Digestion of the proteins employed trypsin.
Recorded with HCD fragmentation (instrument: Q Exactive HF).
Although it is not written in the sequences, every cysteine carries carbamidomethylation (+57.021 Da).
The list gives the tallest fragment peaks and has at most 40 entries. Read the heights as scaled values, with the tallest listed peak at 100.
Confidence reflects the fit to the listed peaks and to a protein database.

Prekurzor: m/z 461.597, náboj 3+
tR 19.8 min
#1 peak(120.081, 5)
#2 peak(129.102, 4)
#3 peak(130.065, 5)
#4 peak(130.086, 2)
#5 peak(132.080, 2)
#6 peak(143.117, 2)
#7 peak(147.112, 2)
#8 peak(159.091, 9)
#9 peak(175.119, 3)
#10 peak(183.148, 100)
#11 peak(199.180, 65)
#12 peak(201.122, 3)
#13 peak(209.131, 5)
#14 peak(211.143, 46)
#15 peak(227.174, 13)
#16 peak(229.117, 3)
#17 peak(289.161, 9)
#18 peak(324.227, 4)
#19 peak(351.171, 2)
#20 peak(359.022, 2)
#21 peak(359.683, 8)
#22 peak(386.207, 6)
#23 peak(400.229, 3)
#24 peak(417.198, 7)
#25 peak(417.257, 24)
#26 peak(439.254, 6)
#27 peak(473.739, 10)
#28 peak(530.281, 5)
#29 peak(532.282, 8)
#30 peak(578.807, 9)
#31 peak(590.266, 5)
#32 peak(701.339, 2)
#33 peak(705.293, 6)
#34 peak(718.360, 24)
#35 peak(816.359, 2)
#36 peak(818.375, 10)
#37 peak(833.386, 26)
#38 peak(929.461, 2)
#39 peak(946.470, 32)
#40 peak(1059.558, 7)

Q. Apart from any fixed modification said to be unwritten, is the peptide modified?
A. No, none.

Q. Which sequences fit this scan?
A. ILPIIDWDNRK [0.99]

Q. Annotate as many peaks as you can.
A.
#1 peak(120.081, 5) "unassigned"
#2 peak(129.102, 4) "y1-H2O"
#3 peak(130.065, 5) "unassigned"
#4 peak(130.086, 2) "y1-NH3"
#5 peak(132.080, 2) "unassigned"
#6 peak(143.117, 2) "unassigned"
#7 peak(147.112, 2) "y1"
#8 peak(159.091, 9) "immonium W"
#9 peak(175.119, 3) "unassigned"
#10 peak(183.148, 100) "int. LP-CO"
#11 peak(199.180, 65) "a2"
#12 peak(201.122, 3) "int. ID-CO"
#13 peak(209.131, 5) "y3²⁺"
#14 peak(211.143, 46) "int. LP"
#15 peak(227.174, 13) "b2"
#16 peak(229.117, 3) "int. ID"
#17 peak(289.161, 9) "unassigned"
#18 peak(324.227, 4) "b3"
#19 peak(351.171, 2) "y5-NH3²⁺"
#20 peak(359.022, 2) "unassigned"
#21 peak(359.683, 8) "y5²⁺"
#22 peak(386.207, 6) "y9³⁺"
#23 peak(400.229, 3) "y3-NH3"
#24 peak(417.198, 7) "y6²⁺"
#25 peak(417.257, 24) "y3"
#26 peak(439.254, 6) "int. PIID"
#27 peak(473.739, 10) "y7²⁺"
#28 peak(530.281, 5) "y8²⁺"
#29 peak(532.282, 8) "y4"
#30 peak(578.807, 9) "y9²⁺"
#31 peak(590.266, 5) "unassigned"
#32 peak(701.339, 2) "y5-NH3"
#33 peak(705.293, 6) "unassigned"
#34 peak(718.360, 24) "y5"
#35 peak(816.359, 2) "y6-NH3"
#36 peak(818.375, 10) "unassigned"
#37 peak(833.386, 26) "y6"
#38 peak(929.461, 2) "unassigned"
#39 peak(946.470, 32) "y7"
#40 peak(1059.558, 7) "y8"